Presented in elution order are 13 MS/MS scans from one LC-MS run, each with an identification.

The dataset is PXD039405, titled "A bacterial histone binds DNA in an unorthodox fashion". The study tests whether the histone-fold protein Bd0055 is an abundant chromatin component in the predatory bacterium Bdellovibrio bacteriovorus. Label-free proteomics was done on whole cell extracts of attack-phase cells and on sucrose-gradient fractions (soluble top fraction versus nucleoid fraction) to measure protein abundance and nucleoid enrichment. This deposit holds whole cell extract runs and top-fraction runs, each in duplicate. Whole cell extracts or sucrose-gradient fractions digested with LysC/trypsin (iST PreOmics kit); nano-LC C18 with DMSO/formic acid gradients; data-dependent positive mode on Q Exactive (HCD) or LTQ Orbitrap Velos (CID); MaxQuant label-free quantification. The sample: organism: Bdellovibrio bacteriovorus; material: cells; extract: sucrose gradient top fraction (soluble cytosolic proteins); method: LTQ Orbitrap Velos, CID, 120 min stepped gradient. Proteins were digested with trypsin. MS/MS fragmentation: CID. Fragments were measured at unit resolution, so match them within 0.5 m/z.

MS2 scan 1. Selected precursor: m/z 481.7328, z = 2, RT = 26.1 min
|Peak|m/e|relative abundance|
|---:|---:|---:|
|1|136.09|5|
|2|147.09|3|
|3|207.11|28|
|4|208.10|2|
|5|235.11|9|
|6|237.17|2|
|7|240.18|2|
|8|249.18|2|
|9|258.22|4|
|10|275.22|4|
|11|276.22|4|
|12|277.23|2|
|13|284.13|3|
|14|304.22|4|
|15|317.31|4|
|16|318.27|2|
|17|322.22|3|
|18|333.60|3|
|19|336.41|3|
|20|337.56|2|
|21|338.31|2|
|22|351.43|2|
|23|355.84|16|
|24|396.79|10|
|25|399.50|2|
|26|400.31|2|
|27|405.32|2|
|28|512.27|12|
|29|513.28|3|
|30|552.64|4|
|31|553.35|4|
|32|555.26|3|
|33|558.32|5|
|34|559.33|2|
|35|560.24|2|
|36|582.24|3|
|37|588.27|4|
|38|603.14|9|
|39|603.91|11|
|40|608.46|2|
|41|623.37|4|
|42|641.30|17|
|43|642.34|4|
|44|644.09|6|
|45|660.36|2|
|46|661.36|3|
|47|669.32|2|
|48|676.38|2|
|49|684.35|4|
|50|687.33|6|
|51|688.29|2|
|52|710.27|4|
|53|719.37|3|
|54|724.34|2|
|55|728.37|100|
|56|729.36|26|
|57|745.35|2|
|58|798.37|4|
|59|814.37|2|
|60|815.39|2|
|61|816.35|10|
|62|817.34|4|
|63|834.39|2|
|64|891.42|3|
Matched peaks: 147.09 [y1 +K], 512.27 [y4 +HVE], 641.30 [y5 +E], 728.37 [y6 +S], 891.42 [y7 +Y], 235.11 [b2 +AY], 322.22 [b3 +S], 588.27 [b5 +EH], 687.33 [b6 +V], 816.35 [b7 +E], 258.22 [y2-H2O], 623.37 [y5-H2O], 710.27 [y6-H2O], 355.84 [y6-H2O^2], 304.22 [b3-H2O], 669.32 [b6-H2O], 798.37 [b7-H2O], 207.11 [a2], 136.09 [imm(Y)], 513.28 [y4 iso1], 642.34 [y5 iso1], 688.29 [b6 iso1], 729.36 [y6 iso1], 817.34 [b7 iso1]
Top candidate: AYSEHVEK, 0.99
Precursor error: +0.6 ppm

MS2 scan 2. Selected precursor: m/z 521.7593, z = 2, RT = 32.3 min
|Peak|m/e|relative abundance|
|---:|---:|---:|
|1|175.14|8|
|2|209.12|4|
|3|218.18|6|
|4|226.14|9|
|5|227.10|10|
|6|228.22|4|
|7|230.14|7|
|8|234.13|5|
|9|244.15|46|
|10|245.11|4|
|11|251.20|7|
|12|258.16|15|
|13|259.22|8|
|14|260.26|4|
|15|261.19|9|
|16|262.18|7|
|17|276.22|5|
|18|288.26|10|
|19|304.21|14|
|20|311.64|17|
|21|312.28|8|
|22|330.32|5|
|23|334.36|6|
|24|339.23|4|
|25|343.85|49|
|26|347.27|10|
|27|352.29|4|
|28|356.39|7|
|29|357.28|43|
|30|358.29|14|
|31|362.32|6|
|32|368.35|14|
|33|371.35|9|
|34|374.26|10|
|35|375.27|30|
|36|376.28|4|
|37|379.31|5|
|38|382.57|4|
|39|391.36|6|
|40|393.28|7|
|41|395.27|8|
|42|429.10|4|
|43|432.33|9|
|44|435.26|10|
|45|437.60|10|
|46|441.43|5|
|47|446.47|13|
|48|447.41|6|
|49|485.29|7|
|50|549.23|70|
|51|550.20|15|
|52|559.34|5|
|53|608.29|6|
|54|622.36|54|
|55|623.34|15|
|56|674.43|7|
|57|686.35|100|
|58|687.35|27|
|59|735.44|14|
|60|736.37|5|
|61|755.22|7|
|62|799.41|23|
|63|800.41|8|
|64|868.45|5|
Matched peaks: 175.14 [y1 +R], 288.26 [y2 +I], 435.26 [y3 +M(ox)], 549.23 [y4 +N], 686.35 [y5 +H], 343.85 [y5^2], 799.41 [y6 +I], 244.15 [b2 +DQ], 357.28 [b3 +I], 608.29 [b5 +HN], 868.45 [b7 +M(ox)I], 226.14 [b2-H2O], 227.10 [b2-NH3], 339.23 [b3-H2O], 358.29 [b3 iso1], 550.20 [y4 iso1], 687.35 [y5 iso1], 800.41 [y6 iso1]
Top candidate: DQIHNM(ox)IR, 0.99
Precursor error: +1.4 ppm

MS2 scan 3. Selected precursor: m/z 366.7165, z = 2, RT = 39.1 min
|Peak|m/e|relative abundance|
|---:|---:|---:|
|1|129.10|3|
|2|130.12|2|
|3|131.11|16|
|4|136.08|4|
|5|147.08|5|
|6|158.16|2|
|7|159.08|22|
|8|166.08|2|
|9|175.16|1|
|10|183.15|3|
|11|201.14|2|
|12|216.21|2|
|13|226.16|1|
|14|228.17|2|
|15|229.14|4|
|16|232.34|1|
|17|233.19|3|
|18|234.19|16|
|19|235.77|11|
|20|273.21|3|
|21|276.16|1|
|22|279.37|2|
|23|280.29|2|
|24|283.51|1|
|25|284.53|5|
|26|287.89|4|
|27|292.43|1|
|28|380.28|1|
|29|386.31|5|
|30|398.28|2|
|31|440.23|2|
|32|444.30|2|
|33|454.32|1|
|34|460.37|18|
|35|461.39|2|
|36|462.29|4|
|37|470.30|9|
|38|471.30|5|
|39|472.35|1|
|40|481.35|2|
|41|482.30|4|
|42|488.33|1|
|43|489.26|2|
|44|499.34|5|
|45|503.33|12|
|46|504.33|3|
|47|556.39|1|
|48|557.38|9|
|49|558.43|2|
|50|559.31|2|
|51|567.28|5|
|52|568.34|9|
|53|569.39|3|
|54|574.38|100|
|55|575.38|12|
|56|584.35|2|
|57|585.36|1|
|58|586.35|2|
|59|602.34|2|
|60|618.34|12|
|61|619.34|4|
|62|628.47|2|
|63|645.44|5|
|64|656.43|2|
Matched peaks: 147.08 [y1 +K], 234.19 [y2 +S], 460.37 [y4 +LL], 574.38 [y5 +N], 645.44 [y6 +A], 159.08 [b2 +SA], 273.21 [b3 +N], 386.31 [b4 +L], 499.34 [b5 +L], 586.35 [b6 +S], 129.10 [y1-H2O], 557.38 [y5-NH3], 481.35 [b5-H2O], 482.30 [b5-NH3], 568.34 [b6-H2O], 131.11 [a2], 461.39 [y4 iso1], 558.43 [y5-NH3 iso1], 575.38 [y5 iso1]
Top candidate: SANLLSK, 0.99
Precursor error: +0.9 ppm

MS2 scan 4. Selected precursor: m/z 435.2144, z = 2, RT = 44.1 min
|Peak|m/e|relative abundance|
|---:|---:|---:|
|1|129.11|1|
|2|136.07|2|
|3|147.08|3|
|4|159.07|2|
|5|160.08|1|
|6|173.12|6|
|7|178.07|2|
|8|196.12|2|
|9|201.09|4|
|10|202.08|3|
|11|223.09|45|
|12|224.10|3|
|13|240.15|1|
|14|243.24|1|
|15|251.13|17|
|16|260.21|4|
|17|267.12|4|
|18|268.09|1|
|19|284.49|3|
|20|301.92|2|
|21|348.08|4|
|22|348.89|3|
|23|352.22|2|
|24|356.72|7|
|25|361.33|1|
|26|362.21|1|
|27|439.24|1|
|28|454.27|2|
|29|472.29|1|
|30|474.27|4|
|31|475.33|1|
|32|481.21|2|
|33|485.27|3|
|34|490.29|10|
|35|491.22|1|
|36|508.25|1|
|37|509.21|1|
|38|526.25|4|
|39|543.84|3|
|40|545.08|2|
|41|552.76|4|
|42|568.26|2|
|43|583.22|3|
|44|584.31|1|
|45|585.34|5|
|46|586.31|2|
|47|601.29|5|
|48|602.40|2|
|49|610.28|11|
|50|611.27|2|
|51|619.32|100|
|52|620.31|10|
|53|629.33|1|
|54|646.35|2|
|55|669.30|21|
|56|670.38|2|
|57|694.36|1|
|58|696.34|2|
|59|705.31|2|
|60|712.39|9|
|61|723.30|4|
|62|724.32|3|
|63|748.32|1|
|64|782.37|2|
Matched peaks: 147.08 [y1 +K], 260.21 [y2 +L], 490.29 [y4 +ET], 619.32 [y5 +E], 782.37 [y6 +Y], 251.13 [b2 +SY], 610.28 [b5 +EET], 723.30 [b6 +L], 601.29 [y5-H2O], 705.31 [b6-H2O], 223.09 [a2], 481.21 [a4], 611.27 [b5 iso1], 620.31 [y5 iso1], 724.32 [b6 iso1]
Top candidate: SYEETLK, 0.99
Precursor error: -4.1 ppm

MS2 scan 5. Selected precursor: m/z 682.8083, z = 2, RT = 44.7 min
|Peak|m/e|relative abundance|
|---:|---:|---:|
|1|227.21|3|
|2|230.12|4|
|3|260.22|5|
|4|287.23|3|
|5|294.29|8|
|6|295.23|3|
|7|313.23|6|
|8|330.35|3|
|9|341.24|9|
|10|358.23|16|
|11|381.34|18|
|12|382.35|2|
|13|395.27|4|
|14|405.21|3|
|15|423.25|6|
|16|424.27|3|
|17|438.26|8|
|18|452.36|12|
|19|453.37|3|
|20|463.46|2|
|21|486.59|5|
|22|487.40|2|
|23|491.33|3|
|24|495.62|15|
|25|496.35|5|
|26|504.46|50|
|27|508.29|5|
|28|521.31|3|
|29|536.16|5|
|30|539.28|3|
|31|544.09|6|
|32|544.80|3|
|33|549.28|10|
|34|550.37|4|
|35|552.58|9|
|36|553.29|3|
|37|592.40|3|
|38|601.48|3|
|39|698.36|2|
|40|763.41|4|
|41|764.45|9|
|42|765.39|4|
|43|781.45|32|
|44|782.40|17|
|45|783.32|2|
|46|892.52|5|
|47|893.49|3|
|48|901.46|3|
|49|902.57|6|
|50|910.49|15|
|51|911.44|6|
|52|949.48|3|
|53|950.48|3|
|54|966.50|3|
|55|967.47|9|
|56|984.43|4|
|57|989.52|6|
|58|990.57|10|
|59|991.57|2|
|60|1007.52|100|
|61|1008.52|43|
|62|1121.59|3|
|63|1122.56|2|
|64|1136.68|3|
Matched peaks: 294.29 [y2 +FK], 381.34 [y3 +S], 452.36 [y4 +A], 781.45 [y7 +NTN], 910.49 [y8 +E], 1007.52 [y9 +P], 504.46 [y9^2], 1121.59 [y10 +N], 358.23 [b4], 698.36 [b7 +PEN], 984.43 [b10 +TNA], 549.28 [y5-NH3], 763.41 [y7-H2O], 764.45 [y7-NH3], 892.52 [y8-H2O], 989.52 [y9-H2O], 990.57 [y9-NH3], 552.58 [y10-H2O^2], 341.24 [b4-NH3], 438.26 [b5-NH3], 966.50 [b10-H2O], 967.47 [b10-NH3], 382.35 [y3 iso1], 453.37 [y4 iso1], 550.37 [y5-NH3 iso1], 765.39 [y7-NH3 iso1], 911.44 [y8 iso1], 991.57 [y9-NH3 iso1], 1008.52 [y9 iso1], 1122.56 [y10 iso1]
Top candidate: AGDNPENTNASFK, 0.99
Precursor error: +1.2 ppm

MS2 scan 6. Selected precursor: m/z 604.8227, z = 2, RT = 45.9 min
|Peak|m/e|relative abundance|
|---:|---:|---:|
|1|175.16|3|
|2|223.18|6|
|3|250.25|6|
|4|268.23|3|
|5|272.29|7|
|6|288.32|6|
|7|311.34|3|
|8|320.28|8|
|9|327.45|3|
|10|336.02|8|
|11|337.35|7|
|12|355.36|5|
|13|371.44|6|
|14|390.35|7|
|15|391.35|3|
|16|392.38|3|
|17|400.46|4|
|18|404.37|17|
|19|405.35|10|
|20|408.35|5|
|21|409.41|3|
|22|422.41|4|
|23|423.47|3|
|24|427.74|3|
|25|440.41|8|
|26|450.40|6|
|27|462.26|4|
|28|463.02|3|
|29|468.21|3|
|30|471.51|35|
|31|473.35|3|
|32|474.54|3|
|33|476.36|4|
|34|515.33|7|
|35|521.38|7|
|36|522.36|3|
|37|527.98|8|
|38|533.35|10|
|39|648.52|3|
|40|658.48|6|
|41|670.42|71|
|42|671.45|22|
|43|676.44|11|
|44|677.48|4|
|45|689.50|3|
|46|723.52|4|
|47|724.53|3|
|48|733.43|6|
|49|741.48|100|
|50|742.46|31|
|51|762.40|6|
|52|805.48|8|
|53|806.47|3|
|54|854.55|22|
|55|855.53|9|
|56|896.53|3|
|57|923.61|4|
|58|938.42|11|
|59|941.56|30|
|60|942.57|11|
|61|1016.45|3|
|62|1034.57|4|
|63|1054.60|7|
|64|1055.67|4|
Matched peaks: 175.16 [y1 +R], 404.37 [y3 +TQ], 533.35 [y4 +E], 670.42 [y5 +H], 741.48 [y6 +A], 854.55 [y7 +I], 941.56 [y8 +S], 471.51 [y8^2], 1054.60 [y9 +L], 268.23 [b3 +GPL], 355.36 [b4 +S], 676.44 [b7 +IAH], 805.48 [b8 +E], 1034.57 [b10 +TQ], 515.33 [y4-H2O], 723.52 [y6-H2O], 923.61 [y8-H2O], 250.25 [b3-H2O], 337.35 [b4-H2O], 450.40 [b5-H2O], 521.38 [b6-H2O], 658.48 [b7-H2O], 440.41 [a5], 522.36 [b6-H2O iso1], 671.45 [y5 iso1], 677.48 [b7 iso1], 742.46 [y6 iso1], 806.47 [b8 iso1], 855.53 [y7 iso1], 942.57 [y8 iso1], 1055.67 [y9 iso1]
Top candidate: GPLSIAHETQR, 0.99
Precursor error: -0.1 ppm

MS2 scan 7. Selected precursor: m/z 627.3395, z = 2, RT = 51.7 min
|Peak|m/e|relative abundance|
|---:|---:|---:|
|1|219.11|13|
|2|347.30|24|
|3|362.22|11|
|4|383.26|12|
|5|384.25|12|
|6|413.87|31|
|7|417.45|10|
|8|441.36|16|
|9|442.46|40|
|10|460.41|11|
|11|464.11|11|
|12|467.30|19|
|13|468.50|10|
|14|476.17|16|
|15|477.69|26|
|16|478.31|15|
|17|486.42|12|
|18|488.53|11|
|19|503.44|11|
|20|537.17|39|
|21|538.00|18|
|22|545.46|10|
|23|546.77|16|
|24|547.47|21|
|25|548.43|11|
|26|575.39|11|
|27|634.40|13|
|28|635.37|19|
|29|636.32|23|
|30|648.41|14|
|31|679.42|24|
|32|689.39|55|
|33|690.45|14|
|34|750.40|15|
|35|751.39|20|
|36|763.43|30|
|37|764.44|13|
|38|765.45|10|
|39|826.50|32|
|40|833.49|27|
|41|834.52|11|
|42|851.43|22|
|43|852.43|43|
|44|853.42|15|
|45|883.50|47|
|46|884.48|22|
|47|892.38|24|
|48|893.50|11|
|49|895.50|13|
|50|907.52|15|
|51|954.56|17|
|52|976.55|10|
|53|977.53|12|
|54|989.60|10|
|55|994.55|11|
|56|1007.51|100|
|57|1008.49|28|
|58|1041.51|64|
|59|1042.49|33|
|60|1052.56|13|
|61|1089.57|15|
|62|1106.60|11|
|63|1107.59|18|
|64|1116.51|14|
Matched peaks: 347.30 [y3 +SIK], 478.31 [y4 +M], 575.39 [y5 +P], 689.39 [y6 +N], 826.50 [y7 +H], 413.87 [y7^2], 883.50 [y8 +G], 442.46 [y8^2], 954.56 [y9 +A], 1041.51 [y10 +S], 679.42 [b7], 907.52 [b9 +PM], 994.55 [b10 +S], 1107.59 [b11 +I], 976.55 [b10-H2O], 977.53 [b10-NH3], 1089.57 [b11-H2O], 690.45 [y6 iso1], 884.48 [y8 iso1], 1042.49 [y10 iso1]
Top candidate: LVSAGHNPMSIK, 0.99
Precursor error: +3.7 ppm

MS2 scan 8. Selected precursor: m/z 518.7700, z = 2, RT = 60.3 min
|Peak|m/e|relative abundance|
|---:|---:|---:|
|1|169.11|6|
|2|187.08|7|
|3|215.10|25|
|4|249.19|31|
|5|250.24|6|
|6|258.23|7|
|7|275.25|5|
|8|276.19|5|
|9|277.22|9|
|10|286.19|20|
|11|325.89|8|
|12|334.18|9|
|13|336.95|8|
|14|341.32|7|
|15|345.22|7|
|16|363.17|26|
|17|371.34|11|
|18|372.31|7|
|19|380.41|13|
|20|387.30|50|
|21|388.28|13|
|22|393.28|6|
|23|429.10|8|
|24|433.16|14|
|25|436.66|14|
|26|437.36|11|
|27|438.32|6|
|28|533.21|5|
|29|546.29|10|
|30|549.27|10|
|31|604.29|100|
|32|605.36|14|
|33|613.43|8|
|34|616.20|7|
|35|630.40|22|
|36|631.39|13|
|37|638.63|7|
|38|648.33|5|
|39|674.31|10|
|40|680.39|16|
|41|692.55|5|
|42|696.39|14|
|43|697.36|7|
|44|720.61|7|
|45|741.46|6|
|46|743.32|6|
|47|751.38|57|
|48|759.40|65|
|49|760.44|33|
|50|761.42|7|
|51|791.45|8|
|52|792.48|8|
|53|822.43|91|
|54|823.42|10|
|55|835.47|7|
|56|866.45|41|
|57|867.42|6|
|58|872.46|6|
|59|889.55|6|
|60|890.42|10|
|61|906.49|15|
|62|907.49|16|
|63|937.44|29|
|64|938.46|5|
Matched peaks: 276.19 [y2 +EK], 363.17 [y3 +S], 604.29 [y5 +IQ], 751.38 [y6 +F], 822.43 [y7 +A], 937.44 [y8 +D], 215.10 [b2 +VD], 286.19 [b3 +A], 433.16 [b4 +F], 546.29 [b5 +I], 674.31 [b6 +Q], 890.42 [b8 +SE], 345.22 [y3-H2O], 743.32 [b7-H2O], 872.46 [b8-H2O], 187.08 [a2], 605.36 [y5 iso1], 823.42 [y7 iso1], 938.46 [y8 iso1]
Top candidate: VDAFIQSEK, 0.99
Precursor error: +1.7 ppm

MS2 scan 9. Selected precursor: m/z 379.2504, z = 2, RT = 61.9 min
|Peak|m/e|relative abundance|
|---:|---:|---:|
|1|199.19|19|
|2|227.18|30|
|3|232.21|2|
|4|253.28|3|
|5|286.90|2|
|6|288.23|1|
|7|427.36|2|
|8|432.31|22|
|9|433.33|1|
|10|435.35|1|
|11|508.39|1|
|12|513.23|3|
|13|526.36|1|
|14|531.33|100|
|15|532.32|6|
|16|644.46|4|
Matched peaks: 232.21 [y2 +GR], 432.31 [y4 +TV], 531.33 [y5 +V], 644.46 [y6 +L], 227.18 [b2 +IL], 427.36 [b4 +VT], 526.36 [b5 +V], 513.23 [y5-H2O], 508.39 [b5-H2O], 199.19 [a2], 433.33 [y4 iso1], 532.32 [y5 iso1]
Top candidate: ILVTVGR, 0.99
Precursor error: +0.6 ppm

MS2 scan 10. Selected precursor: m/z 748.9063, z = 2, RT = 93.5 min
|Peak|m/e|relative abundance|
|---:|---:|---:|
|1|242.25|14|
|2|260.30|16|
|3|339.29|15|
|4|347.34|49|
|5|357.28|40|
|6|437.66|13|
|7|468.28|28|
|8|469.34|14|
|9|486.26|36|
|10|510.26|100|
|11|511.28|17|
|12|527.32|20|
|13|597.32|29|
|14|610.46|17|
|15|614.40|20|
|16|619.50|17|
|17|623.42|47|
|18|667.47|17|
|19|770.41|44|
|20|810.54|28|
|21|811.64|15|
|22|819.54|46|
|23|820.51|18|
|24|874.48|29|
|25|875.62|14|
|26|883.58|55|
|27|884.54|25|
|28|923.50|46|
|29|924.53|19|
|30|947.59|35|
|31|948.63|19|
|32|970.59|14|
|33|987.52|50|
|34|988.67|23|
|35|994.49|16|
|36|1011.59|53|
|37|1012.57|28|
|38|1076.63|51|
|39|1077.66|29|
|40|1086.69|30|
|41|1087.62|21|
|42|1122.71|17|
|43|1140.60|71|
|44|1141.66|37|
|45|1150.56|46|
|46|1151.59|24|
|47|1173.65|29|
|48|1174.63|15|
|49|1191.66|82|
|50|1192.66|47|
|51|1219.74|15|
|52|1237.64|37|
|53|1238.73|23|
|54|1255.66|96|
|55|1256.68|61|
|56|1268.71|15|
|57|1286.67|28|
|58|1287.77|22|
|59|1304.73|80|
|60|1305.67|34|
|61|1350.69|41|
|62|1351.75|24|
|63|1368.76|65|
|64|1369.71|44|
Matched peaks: 260.30 [y2 +LK], 347.34 [y3 +S], 510.26 [y4 +Y], 623.42 [y5 +I], 770.41 [y6 +M(ox)], 883.58 [y7 +L], 1011.59 [y8 +Q], 1140.60 [y9 +E], 1255.66 [y10 +D], 1368.76 [y11 +L], 242.25 [b2 +KL], 357.28 [b3 +D], 486.26 [b4 +E], 614.40 [b5 +Q], 874.48 [b7 +LM(ox)], 987.52 [b8 +I], 1150.56 [b9 +Y], 1237.64 [b10 +S], 1350.69 [b11 +L], 339.29 [b3-H2O], 468.28 [b4-H2O], 597.32 [b5-NH3], 970.59 [b8-NH3], 619.50 [b10^2 or y10-H2O^2], 511.28 [y4 iso1], 875.62 [b7 iso1], 884.54 [y7 iso1], 988.67 [b8 iso1], 1012.57 [y8 iso1], 1141.66 [y9 iso1], 1151.59 [b9 iso1], 1238.73 [b10 iso1], 1256.68 [y10 iso1], 1369.71 [y11 iso1]
Top candidate: KLDEQLM(ox)IYSLK, 0.99
Precursor error: +1.6 ppm

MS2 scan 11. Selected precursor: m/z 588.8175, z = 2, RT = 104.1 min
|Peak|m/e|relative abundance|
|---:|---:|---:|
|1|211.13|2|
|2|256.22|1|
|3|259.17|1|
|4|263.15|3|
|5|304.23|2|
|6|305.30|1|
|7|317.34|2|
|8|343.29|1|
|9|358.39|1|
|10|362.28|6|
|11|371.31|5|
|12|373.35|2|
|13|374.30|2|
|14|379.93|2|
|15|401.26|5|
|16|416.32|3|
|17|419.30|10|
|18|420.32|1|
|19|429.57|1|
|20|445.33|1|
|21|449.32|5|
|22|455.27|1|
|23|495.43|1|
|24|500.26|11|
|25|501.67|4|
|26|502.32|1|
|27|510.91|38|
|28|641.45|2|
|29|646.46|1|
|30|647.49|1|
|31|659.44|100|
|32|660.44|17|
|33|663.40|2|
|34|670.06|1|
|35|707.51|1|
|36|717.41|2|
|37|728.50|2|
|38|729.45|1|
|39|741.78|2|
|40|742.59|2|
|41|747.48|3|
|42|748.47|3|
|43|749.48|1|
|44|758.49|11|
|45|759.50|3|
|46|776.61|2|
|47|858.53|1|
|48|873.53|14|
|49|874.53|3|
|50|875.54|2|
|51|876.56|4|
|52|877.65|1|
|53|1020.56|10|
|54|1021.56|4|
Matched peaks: 449.32 [y5], 659.44 [y7 +PI], 758.49 [y8 +V], 873.53 [y9 +D], 1020.56 [y10 +F], 510.91 [y10^2], 304.23 [b3 +GVF], 419.30 [b4 +D], 728.50 [b7 +VPI], 641.45 [y7-H2O], 401.26 [b4-H2O], 500.26 [b5-H2O], 420.32 [b4 iso1], 660.44 [y7 iso1], 729.45 [b7 iso1], 759.50 [y8 iso1], 874.53 [y9 iso1], 1021.56 [y10 iso1]
Top candidate: GVFDVPIGSGTK, 0.99
Precursor error: +1.5 ppm

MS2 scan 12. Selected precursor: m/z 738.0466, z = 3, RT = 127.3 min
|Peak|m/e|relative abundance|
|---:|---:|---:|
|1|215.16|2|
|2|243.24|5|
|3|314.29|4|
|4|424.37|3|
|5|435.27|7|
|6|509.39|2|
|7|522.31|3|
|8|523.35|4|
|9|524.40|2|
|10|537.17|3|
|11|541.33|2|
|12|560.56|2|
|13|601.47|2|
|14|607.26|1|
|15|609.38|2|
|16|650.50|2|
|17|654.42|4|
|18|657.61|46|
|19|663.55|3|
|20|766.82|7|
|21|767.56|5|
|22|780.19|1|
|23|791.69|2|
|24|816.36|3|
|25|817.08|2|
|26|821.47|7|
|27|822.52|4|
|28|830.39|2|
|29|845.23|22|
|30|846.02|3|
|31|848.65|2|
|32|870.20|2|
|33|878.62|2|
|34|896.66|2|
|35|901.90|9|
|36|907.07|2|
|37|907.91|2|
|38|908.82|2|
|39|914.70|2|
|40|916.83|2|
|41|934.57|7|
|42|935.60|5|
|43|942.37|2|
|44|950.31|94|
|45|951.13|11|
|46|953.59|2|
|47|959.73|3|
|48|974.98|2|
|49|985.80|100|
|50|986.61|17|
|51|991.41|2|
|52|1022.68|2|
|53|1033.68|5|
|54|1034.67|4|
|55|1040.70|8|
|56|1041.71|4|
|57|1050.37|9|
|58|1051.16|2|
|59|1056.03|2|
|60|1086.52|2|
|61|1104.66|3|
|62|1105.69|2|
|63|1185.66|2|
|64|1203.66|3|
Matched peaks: 1086.52 [y9], 816.36 [y14^2], 845.23 [y15^2 +G], 901.90 [y16^2 +L], 950.31 [y17^2 +P], 985.80 [y18^2 +A], 657.61 [y18^3], 1050.37 [y19^2 +E], 243.24 [b2 +LE], 314.29 [b3 +A], 1033.68 [b19^2]
Top candidate: LEAPLGVYAVLGNHDWWSGK, 0.99
Precursor error: +3.0 ppm

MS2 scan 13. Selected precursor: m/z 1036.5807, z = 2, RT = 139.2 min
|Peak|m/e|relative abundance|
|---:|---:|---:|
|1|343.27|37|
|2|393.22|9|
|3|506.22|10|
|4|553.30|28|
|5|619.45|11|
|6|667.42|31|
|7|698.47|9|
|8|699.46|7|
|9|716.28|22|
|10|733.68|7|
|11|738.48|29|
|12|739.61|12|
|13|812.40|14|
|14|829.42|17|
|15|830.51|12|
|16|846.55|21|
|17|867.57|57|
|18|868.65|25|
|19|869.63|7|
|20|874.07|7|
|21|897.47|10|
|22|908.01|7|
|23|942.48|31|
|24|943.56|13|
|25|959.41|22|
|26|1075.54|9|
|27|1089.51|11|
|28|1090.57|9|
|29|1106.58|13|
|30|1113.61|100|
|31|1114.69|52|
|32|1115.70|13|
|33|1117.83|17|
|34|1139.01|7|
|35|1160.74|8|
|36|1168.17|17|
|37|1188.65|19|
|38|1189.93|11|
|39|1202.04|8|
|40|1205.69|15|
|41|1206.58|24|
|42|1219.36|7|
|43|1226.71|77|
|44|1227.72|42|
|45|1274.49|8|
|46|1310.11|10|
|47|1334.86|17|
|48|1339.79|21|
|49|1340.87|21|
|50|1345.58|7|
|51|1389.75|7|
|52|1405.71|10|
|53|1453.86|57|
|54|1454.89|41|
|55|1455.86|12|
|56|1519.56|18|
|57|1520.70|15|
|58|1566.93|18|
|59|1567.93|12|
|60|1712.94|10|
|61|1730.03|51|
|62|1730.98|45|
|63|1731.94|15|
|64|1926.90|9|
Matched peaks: 343.27 [y3 +PVK], 553.30 [y5 +PI], 667.42 [y6 +N], 738.48 [y7 +A], 867.57 [y8 +E], 1113.61 [y10 +FV], 1226.71 [y11 +L], 1339.79 [y12 +L], 1453.86 [y13 +N], 1566.93 [y14 +I], 393.22 [b3 +YND], 506.22 [b4 +L], 619.45 [b5 +I], 846.55 [b7 +NL], 959.41 [b8 +L], 1106.58 [b9 +F], 1205.69 [b10 +V], 1405.71 [b12 +EA], 1730.03 [b15 +NPI], 716.28 [b6-NH3], 829.42 [b7-NH3], 942.48 [b8-NH3], 1089.51 [b9-NH3], 1188.65 [b10-NH3], 1712.94 [b15-NH3], 739.61 [y7 iso1], 868.65 [y8 iso1], 943.56 [b8-NH3 iso1], 1090.57 [b9-NH3 iso1], 1114.69 [y10 iso1], 1227.72 [y11 iso1], 1340.87 [y12 iso1], 1454.89 [y13 iso1], 1567.93 [y14 iso1], 1730.98 [b15 iso1]
Top candidate: YNDLINLLFVEANPIPVK, 0.99
Precursor error: +5.5 ppm